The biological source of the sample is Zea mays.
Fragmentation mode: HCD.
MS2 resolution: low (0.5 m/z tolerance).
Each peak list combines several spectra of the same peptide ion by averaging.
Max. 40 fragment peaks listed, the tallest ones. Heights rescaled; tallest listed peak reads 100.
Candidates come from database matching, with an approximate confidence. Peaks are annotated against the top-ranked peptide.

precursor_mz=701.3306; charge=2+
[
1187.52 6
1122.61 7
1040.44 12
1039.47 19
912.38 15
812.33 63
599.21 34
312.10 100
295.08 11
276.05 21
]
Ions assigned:
y2: 312.10
y5: 599.21
y7: 812.33
y9: 1039.47
y2-NH3: 295.08
y9 isotope: 1040.44
Likeliest peptide: SQM(+15.99)QVNVTADHR (confidence 90%)
Modified residues: oxidation on M3
Molecular formula: C55H92N20O21S
Order taken from the database: S1-M3, Q4-V5, N6-V7, T8-D10, H11-R12